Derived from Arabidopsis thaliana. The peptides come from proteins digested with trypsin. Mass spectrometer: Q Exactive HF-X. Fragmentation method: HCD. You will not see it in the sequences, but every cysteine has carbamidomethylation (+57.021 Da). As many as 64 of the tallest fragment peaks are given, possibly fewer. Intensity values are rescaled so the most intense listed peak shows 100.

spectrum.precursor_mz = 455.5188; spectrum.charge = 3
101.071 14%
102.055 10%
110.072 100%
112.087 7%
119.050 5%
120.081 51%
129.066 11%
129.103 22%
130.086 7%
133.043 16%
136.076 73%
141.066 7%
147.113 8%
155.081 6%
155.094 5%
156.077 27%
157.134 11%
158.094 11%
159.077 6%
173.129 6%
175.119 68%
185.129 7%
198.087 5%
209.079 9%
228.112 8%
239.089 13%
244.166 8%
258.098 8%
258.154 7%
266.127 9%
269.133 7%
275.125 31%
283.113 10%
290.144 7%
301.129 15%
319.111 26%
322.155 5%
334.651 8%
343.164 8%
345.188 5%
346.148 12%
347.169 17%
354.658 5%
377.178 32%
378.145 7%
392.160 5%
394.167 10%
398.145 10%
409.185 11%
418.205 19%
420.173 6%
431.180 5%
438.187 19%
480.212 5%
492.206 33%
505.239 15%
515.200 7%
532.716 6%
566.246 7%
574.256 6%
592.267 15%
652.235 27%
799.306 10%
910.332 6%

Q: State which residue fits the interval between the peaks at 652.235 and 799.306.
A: gap=147.071; residue=phenylalanine (F); residue mass=147.068

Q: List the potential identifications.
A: YHHQFCDSDR - very high, 99%

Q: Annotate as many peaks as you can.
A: 175.119 y1 | 290.144 y2 | 377.178 y3 | 492.206 y4 | 652.235 y5 | 799.306 y6 | 532.716 y8^2 | 301.129 b2 | 438.187 b3 | 566.246 b4 | 158.094 y1-17 | 910.332 y7-17 | 420.173 b3-18 | 266.127 HQ internal | 275.125 HH internal | 101.071 Imm-Q | 110.072 Imm-H | 112.087 Imm-R-17 | 120.081 Imm-F | 133.043 Imm-C(cam) | 136.076 Imm-Y

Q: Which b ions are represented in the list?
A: b2, b3 and b4.

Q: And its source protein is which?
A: Palmitoyl-monogalactosyldiacylglycerol delta-7 desaturase, chloroplastic (ADS3, Q949X0), residues 187 to 196 (shared; other genes: 2).

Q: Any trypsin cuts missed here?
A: Missed sites: 0.

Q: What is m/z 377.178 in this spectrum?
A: Identity of m/z 377.178: y3 - the last 3 residues (SDR), charge 1+.